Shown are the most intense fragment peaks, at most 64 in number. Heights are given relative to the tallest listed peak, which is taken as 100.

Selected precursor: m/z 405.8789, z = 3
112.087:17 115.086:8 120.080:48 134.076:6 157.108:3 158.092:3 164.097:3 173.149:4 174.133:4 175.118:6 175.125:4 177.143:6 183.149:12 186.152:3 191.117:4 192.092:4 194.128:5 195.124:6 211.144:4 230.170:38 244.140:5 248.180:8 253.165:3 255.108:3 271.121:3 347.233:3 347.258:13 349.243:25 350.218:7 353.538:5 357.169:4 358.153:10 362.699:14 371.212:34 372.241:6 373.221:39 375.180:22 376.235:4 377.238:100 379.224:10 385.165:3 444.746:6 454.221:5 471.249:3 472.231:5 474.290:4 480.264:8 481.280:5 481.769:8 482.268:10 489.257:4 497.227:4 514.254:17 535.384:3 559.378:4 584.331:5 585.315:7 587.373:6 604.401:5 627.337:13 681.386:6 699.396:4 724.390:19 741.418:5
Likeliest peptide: [TMT6plex]-FPLRMS[Phospho]R - 99%
Modified residues: a TMT 6/10/11-plex tag on the N-terminus and phosphorylation on S6; Calculated monoisotopic mass: 1214.6198 Da; Error: -4.1 ppm; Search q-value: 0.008; Source protein: 18S rRNA (guanine-N(7))-methyltransferase (BUD23, O43709); Organism: Homo sapiens; Stretches of unproven order: M5-S6
Assignments:
175.118: y1
377.238: b1
474.290: b2
587.373: b3
372.241: b4^2+
157.108: y1-H2O
158.092: y1-NH3
244.140: y2-H3PO4
375.180: y3-H3PO4
741.418: y6-H3PO4
371.212: y6-H3PO4^2+
349.243: a1
559.378: a3
373.221: parent-H3PO4^3+
183.149: int(PL-CO)
211.144: int(PL)
112.087: imm R-NH3
120.080: imm F
230.170: whole tag

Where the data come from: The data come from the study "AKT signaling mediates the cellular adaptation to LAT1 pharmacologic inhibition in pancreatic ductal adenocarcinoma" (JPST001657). Organism of origin: Homo sapiens. Cell lysates digested, labelled with tandem mass tags, phosphopeptides enriched by immobilized metal affinity chromatography (stepwise elution fractions); LC-MS/MS on a Q Exactive with MS2-based TMT quantitation. Digestion enzyme: trypsin. Measured on Q Exactive.